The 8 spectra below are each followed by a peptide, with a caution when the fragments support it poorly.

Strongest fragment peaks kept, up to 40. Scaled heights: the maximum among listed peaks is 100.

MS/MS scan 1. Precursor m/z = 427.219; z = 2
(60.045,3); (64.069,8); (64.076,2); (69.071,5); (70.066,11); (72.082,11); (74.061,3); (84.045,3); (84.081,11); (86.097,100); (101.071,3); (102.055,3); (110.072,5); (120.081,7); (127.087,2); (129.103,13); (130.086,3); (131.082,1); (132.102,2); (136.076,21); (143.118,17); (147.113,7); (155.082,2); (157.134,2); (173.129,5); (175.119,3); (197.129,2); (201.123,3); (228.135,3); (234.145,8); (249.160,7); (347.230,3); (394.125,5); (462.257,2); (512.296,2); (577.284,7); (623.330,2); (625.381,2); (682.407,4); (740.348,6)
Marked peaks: y1 +K at 147.113 | y2 +S at 234.145 | y3 +L at 347.230 | y4 +D at 462.257 | y5 +D at 577.284 | y6 +Y at 740.348 | y1-H2O at 129.103 | y1-NH3 at 130.086 | a2 at 249.160 | int. LS-CO at 173.129 | int. LS at 201.123 | int. YDD at 394.125 | imm(S) at 60.045 | imm(K-NH3) at 84.081 | imm(L/I) at 86.097 | imm(Y) at 136.076
Sequence: IYDDLSK (fairly high, 95%)
Elemental formula: C38H60N8O14
Intensity explained: 66%
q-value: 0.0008
Measured neutral mass: 852.423 Da

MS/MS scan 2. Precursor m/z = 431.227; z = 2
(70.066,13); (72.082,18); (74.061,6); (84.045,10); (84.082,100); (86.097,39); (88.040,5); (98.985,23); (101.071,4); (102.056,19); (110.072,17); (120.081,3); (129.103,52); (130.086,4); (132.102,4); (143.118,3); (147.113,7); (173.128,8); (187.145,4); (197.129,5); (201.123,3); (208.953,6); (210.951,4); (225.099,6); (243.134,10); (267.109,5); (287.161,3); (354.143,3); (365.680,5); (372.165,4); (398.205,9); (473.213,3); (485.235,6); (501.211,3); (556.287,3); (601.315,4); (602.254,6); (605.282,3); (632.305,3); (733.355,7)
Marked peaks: y1 +L at 132.102 | y3 +HE at 398.205 | y4 +S at 485.235 | y5 +F at 632.305 | y6 +T at 733.355 | b5 at 601.315 | b6++ +E at 365.680 | y2-H2O at 243.134 | int. SHE at 354.143 | int. FSH at 372.165 | int. TFSH at 473.213 | int. FSHE at 501.211 | imm(T) at 74.061 | imm(E-H2O) at 84.045 | imm(K-NH3) at 84.082 | imm(L/I) at 86.097 | imm(E) at 102.056 | imm(H) at 110.072 | imm(F) at 120.081
Sequence: KTFSHEL (fairly high, 95%)
Elemental formula: C39H60N10O12
Intensity explained: 58%
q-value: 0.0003
From protein: Protein disulfide-isomerase A3 (Pdia3, P27773)
Taxon: Mus musculus
Measured neutral mass: 860.439 Da

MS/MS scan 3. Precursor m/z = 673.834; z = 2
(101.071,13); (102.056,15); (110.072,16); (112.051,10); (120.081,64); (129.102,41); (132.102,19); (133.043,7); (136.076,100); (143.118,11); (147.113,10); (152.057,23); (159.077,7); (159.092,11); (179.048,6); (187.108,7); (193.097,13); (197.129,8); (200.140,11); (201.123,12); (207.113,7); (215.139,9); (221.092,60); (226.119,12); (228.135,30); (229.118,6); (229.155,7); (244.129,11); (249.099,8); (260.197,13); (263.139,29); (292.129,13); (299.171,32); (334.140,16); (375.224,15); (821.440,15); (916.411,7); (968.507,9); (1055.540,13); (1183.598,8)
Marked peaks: y1 +L at 132.102 | y2 +K at 260.197 | y3 +D at 375.224 | y7 at 821.440 | y8 +F at 968.507 | y9 +S at 1055.540 | y11 +GA at 1183.598 | b2 +YG at 221.092 | b3 +A at 292.129 | a2 at 193.097 | int. AS at 159.077 | int. ID-CO at 201.123 | int. ID at 229.118 | int. DK at 244.129 | int. FGE at 334.140 | imm(E) at 102.056 | imm(F) at 120.081 | imm(Y) at 136.076
Sequence: YGASFGEFIDKL (high, 99%)
Elemental formula: C64H91N13O19
Intensity explained: 57%
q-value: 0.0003
From protein: ATP synthase peripheral stalk subunit b, mitochondrial (Atp5pb, Q9CQQ7)
Taxon: Mus musculus
Measured neutral mass: 1345.653 Da

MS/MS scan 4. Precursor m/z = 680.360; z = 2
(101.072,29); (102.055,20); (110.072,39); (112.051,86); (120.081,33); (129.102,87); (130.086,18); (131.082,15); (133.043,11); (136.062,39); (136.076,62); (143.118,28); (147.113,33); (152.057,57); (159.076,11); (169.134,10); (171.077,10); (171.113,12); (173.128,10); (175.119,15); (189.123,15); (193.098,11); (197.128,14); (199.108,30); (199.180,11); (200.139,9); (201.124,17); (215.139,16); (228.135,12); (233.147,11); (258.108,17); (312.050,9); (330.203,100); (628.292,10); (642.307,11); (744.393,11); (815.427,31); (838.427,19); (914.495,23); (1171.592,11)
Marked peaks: y2 +LG at 189.123 | b7 at 744.393 | b8 +A at 815.427 | b9 +V at 914.495 | b11 +QE at 1171.592 | y2-H2O at 171.113 | imm(Q) at 101.072 | imm(E) at 102.055
Sequence: KLDNTTAAVQELG (fairly high, 85%)
Elemental formula: C57H98N16O22
Intensity explained: 15%
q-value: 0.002
From protein: Early endosome antigen 1 (Eea1, Q8BL66)
Taxon: Mus musculus
Measured neutral mass: 1358.705 Da

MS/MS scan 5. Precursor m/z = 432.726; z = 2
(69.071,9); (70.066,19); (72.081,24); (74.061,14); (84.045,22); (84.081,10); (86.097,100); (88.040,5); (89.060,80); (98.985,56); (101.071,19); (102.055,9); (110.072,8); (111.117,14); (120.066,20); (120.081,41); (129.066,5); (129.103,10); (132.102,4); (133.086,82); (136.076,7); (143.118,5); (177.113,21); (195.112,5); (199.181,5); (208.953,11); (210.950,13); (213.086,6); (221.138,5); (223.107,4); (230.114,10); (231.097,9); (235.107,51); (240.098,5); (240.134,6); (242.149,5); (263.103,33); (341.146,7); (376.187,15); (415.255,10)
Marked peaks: none made
Sequence: not identified
Measured neutral mass: 863.437 Da

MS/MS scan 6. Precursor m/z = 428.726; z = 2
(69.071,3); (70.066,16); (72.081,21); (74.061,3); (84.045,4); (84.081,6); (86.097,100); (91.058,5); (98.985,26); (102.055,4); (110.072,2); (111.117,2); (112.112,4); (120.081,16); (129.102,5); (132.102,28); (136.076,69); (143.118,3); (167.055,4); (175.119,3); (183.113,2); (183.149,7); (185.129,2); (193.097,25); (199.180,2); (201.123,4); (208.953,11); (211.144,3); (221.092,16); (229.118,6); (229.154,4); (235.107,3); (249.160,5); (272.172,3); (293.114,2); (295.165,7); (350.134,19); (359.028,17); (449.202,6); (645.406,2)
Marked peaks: y1 +L at 132.102 | y2 +Y at 295.165 | b2 +GY at 221.092 | b3 +E at 350.134 | b4 +V at 449.202 | a2 at 193.097 | int. EV-CO at 201.123 | int. EV at 229.118 | int. YE at 293.114 | imm(V) at 72.081 | imm(E-H2O) at 84.045 | imm(L/I) at 86.097 | imm(E) at 102.055 | imm(Y) at 136.076
Sequence: GYEVIYL (fairly high, 95%)
Elemental formula: C42H61N7O12
Intensity explained: 66%
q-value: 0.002
From protein: Endoplasmin (Hsp90b1, P08113)
Taxon: Mus musculus
Measured neutral mass: 855.437 Da

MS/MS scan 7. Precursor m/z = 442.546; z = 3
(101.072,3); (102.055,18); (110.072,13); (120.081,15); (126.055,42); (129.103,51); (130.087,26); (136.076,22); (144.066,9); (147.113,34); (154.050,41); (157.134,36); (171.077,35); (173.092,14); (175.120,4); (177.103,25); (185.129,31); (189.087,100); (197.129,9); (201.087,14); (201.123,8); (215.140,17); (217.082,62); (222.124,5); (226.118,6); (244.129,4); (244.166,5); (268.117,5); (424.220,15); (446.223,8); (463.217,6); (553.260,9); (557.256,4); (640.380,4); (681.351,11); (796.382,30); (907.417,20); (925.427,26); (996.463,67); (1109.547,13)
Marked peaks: y1 +K at 147.113 | y3 +NY at 424.220 | y4 +E at 553.260 | y5 +K at 681.351 | y6 +D at 796.382 | y7 +E at 925.427 | y7++ at 463.217 | y8 +A at 996.463 | y9 +L at 1109.547 | b2 +SE at 217.082 | y1-H2O at 129.103 | y1-NH3 at 130.087 | y7-H2O at 907.417 | a2 at 189.087 | int. LA-CO at 157.134 | int. AE-CO at 173.092 | int. LA at 185.129 | int. AE at 201.087 | int. DK at 244.129 | imm(E) at 102.055 | imm(Y) at 136.076
Sequence: SELAEDKENYK (high, 99%)
Elemental formula: C56H88N14O23
Intensity explained: 70%
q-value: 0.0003
From protein: Heat shock protein HSP 90-beta (Hsp90ab1, P11499)
Taxon: Mus musculus
Measured neutral mass: 1324.616 Da

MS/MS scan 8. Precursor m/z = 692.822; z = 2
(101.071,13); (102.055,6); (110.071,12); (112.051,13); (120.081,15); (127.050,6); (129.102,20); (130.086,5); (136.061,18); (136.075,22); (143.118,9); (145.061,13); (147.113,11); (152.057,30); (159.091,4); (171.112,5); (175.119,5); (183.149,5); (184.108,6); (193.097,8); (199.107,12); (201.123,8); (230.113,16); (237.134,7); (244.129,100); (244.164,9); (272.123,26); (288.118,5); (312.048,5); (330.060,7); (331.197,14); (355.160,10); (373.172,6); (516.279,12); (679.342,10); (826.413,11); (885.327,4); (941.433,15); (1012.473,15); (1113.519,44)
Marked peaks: y1 +K at 147.113 | y2 +P at 244.164 | y3 +S at 331.197 | y5 +GQ at 516.279 | y6 +Y at 679.342 | y7 +F at 826.413 | y8 +D at 941.433 | y9 +A at 1012.473 | y10 +T at 1113.519 | b2 +[Carbamidomethyl]-DV at 272.123 | b3 +T at 373.172 | y1-H2O at 129.102 | y1-NH3 at 130.086 | b3-H2O at 355.160 | a1 at 145.061 | a2 at 244.129 | int. VT at 201.123 | int. TAD at 288.118 | imm(Q) at 101.071 | imm(F) at 120.081 | imm(Y) at 136.075
Sequence: [Carbamidomethyl]-DVTADFYGQSPK (low, 50%); or D[Carbamidomethyl]VTADFYGQSPK (very low, 20%)
The peaks do not settle the modification site.
Measured neutral mass: 1383.629 Da

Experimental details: The sample was prepared from Mus musculus. The study asks how deficiency of insulin-degrading enzyme (IDE) affects protein homeostasis and the unfolded protein response in pancreatic beta cells. Islets from three IDE knockout and three wild-type non-obese diabetic (NOD) mice were compared by label-free proteomics, each sample injected three times. enzyme=trypsin. The measurements were made on timsTOF. Note that fragments of known charge are reported as if singly charged.